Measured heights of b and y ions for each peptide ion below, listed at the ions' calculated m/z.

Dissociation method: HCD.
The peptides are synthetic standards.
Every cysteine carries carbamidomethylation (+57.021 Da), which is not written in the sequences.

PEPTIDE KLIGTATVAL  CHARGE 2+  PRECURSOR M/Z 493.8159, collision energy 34
132.102,"950" (y1)
203.139,"1000" (y2)
242.186,"50" (b2)
302.207,"30" (y3)
343.216,"50" (b7^2+)
355.270,"120" (b3)
412.292,"30" (b4)
513.340,"80" (b5)
584.377,"140" (b6)
685.424,"470" (b7)
784.493,"520" (b8)
855.530,"170" (b9)

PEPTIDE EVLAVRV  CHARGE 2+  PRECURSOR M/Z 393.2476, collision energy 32
118.086,"80" (y1)
229.118,"100" (b2)
274.187,"230" (y2)
373.256,"370" (y3)
444.293,"1000" (y4)
557.377,"830" (y5)
656.445,"30" (y6)

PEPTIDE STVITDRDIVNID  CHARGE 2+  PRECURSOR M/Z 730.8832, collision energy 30
189.087,"200" (b2)
247.129,"360" (y2)
288.155,"280" (b3)
361.172,"130" (y3)
401.239,"80" (b4)
444.725,"50" (b8^2+)
460.240,"30" (y4)
501.267,"90" (b9^2+)
607.822,"110" (b11^2+)
664.364,"130" (b12^2+)
773.415,"40" (b7)
888.442,"240" (b8)
959.479,"90" (y8)
1001.526,"480" (b9)
1060.527,"350" (y9)
1100.595,"760" (b10)
1173.611,"230" (y10)
1214.638,"1000" (b11)
1272.679,"60" (y11)

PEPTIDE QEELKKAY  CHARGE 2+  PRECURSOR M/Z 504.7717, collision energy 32
182.081,"1000" (y1)
253.118,"320" (y2)
258.108,"130" (b2)
311.700,"120" (y5^2+)
376.221,"80" (y6^2+)
381.213,"580" (y3)
387.151,"70" (b3)
414.235,"340" (b7^2+)
440.742,"40" (y7^2+)
509.308,"420" (y4)
622.392,"240" (y5)
628.330,"30" (b5)
751.435,"250" (y6)
756.425,"40" (b6)
880.477,"120" (y7)

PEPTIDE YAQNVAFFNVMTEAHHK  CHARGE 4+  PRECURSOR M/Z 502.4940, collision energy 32
147.113,"80" (y1)
235.108,"140" (b2)
284.172,"290" (y2)
361.683,"60" (y6^2+)
363.166,"270" (b3)
405.198,"20" (y10^3+)
421.231,"180" (y3)
427.203,"180" (y7^2+)
454.220,"10" (y11^3+)
476.737,"150" (y8^2+)
477.209,"830" (b4)
492.268,"200" (y4)
533.759,"430" (y9^2+)
576.278,"710" (b5)
607.293,"530" (y10^2+)
621.310,"210" (y5)
647.315,"200" (b6)
680.827,"560" (y11^2+)
716.346,"230" (y12^2+)
722.358,"740" (y6)
794.383,"60" (b7)
853.398,"1000" (y7)
952.467,"270" (y8)
1066.510,"320" (y9)
1213.578,"50" (y10)

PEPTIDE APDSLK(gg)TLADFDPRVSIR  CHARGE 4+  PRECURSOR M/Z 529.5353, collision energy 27
169.097,"10" (b2)
284.124,"10" (b3)
363.693,"10" (b6^2+)
364.232,"1000" (y6^2+)
371.156,"10" (b4)
470.759,"10" (b8^2+)
484.240,"30" (b5)
495.280,"40" (y8^2+)
544.634,"10" (y13^3+)
552.793,"90" (y9^2+)
563.791,"10" (b10^2+)
588.312,"320" (y10^2+)
644.854,"80" (y11^2+)
649.681,"20" (y16^3+)
682.032,"30" (y17^3+)
694.838,"40" (b12^2+)
695.378,"100" (y12^2+)
726.378,"30" (b6)
827.426,"20" (b7)
940.510,"20" (b8)
1011.547,"10" (b9)

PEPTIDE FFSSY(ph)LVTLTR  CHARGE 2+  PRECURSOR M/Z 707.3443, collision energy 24
175.119,"60" (y1)
276.167,"130" (y2)
295.144,"520" (b2)
382.176,"180" (b3)
389.251,"140" (y3)
469.208,"10" (b4)
490.298,"420" (y4)
516.760,"50" (y8^2+)
560.276,"580" (y9^2+)
589.367,"190" (y5)
633.810,"220" (y10^2+)
702.451,"200" (y6)
712.238,"50" (b5)
825.322,"50" (b6)
924.390,"60" (b7)
945.481,"150" (y7)
1025.438,"20" (b8)
1032.513,"290" (y8)
1119.545,"1000" (y9)
1138.522,"10" (b9)
1266.613,"20" (y10)

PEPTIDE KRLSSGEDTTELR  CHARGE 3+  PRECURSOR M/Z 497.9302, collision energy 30
175.119,"120" (y1)
259.650,"90" (y4^2+)
285.203,"30" (b2)
286.679,"30" (b5^2+)
288.203,"530" (y2)
310.174,"80" (y5^2+)
315.190,"50" (b6^2+)
367.688,"30" (y6^2+)
379.711,"420" (b7^2+)
398.287,"20" (b3)
417.246,"480" (y3)
437.225,"730" (b8^2+)
485.319,"60" (b4)
487.749,"190" (b9^2+)
518.293,"1000" (y4)
538.273,"70" (b10^2+)
572.352,"60" (b5)
602.794,"120" (b11^2+)
619.341,"640" (y5)
629.373,"170" (b6)
659.336,"20" (b12^2+)
682.344,"40" (y12^2+)
734.368,"590" (y6)
758.416,"250" (b7)
863.411,"50" (y7)
873.442,"160" (b8)
920.432,"30" (y8)
974.490,"20" (b9)
1007.464,"10" (y9)

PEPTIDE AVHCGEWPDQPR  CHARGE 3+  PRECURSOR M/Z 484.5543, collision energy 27
171.113,"10" (b2)
175.119,"80" (y1)
272.172,"80" (y2)
306.659,"660" (y5^2+)
308.172,"80" (b3)
327.637,"30" (b6^2+)
399.698,"40" (y6^2+)
400.230,"230" (y3)
420.677,"80" (b7^2+)
468.202,"30" (b4)
469.203,"10" (b8^2+)
515.257,"270" (y4)
525.224,"40" (b5)
612.310,"1000" (y5)
641.275,"10" (y10^2+)
654.266,"500" (b6)
798.389,"30" (y6)
840.346,"160" (b7)

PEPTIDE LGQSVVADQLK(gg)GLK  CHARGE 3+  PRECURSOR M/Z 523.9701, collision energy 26
147.113,"260" (y1)
159.113,"90" (y3^2+)
171.113,"360" (b2)
260.197,"60" (y2)
299.171,"190" (b3)
317.218,"330" (y3)
386.203,"100" (b4)
458.267,"140" (y7^2+)
485.272,"280" (b5)
493.785,"260" (y8^2+)
543.319,"350" (y9^2+)
559.356,"430" (y4)
584.340,"160" (b6)
592.854,"60" (y10^2+)
636.370,"450" (y11^2+)
672.440,"310" (y5)
700.399,"370" (y12^2+)
728.910,"1000" (y13^2+)
770.404,"90" (b8)
800.499,"140" (y6)
898.463,"140" (b9)
915.526,"330" (y7)
986.563,"500" (y8)
1085.631,"200" (y9)